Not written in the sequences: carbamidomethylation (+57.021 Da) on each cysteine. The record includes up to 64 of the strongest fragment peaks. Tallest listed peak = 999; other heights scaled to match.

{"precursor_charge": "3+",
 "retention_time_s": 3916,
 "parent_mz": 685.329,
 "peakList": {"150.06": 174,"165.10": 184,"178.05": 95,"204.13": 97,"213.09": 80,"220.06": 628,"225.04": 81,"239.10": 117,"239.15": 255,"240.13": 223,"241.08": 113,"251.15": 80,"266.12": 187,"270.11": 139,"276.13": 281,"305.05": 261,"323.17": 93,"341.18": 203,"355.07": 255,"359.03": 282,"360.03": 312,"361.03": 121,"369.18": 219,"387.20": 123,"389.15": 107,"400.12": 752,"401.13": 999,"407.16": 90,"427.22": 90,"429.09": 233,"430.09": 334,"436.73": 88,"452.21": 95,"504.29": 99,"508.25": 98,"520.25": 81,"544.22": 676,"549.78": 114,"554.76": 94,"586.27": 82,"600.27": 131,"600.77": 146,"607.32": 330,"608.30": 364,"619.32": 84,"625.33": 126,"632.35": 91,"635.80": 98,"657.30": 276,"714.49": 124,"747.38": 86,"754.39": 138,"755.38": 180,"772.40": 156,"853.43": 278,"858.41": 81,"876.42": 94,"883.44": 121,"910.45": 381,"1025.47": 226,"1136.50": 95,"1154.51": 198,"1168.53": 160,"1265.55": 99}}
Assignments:
| m/z | ion |
|---|---|
| 150.06 | y1 +M |
| 407.16 | y3 +QE |
| 544.22 | y4 +H |
| 657.30 | y5 +I |
| 853.43 | y7 +PV |
| 427.22 | y7^2 |
| 910.45 | y8 +G |
| 1025.47 | y9 +D |
| 1154.51 | y10 +E |
| 625.33 | b6 |
| 772.40 | b7 +F |
| 389.15 | y3-H2O |
| 1136.50 | y10-H2O |
| 1265.55 | y11-NH3 |
| 239.15 | b2-H2O |
| 240.13 | b2-NH3 |
| 452.21 | b4-NH3 |
| 508.25 | b5-H2O |
| 607.32 | b6-H2O |
| 608.30 | b6-NH3 |
| 754.39 | b7-H2O |
| 755.38 | b7-NH3 |
| 883.44 | b8-NH3 |
| 270.11 | internal-PDG |
| 341.18 | internal-KPD |
| 369.18 | internal-PDGV |
ID: QKPDGVFQEDGPVIHQEM
Confidence: confident, 99%
Modifications: none; Chemical formula: C89H136N24O30S; Calculated mass: 2052.9575 Da; Share of listed intensity explained: 42%; Bond coverage: 10 of 17; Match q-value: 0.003; Organism: Mus musculus; Precursor neutral mass: 2052.965 Da; Residues whose order the peaks leave open: Q1-V6, P12-V13, Q16-E17

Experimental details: Species sampled: Mus musculus. Conditions of this sample: material: cerebrospinal fluid. Peptides were generated by digestion with trypsin. How were the spectra acquired? On Q Exactive HF, using HCD.